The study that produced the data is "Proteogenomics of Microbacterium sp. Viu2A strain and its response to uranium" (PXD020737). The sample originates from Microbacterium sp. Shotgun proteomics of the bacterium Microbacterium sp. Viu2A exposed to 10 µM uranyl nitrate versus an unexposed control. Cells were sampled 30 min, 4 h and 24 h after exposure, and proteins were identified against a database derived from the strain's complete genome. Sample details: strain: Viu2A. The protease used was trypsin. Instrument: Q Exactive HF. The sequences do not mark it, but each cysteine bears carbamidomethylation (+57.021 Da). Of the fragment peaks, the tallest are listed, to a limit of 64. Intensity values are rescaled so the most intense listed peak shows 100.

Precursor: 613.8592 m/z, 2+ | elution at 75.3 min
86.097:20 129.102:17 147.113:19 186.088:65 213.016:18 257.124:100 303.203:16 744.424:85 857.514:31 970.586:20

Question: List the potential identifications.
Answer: ANALIAAGLEGVK
Est. probability: 0.99

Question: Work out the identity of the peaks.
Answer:
- y(1), 147.11
- y(3), 303.20
- y(8), 744.42
- y(9), 857.51
- y(10), 970.59
- b(2), 186.09
- b(3), 257.12
- y(1)-H2O, 129.10
- imm(L/I), 86.10

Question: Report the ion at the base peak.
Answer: At m/z 257.124: b(3), corresponding to the first 3 residues (ANA), charge 1+.

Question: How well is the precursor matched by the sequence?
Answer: Computed m/z 613.8588, giving +0.7 ppm error.

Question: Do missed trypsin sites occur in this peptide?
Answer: Zero.

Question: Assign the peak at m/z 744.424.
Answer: mz=744.424; ion=y(8); description=the last 8 residues (AAGLEGVK), charge 1+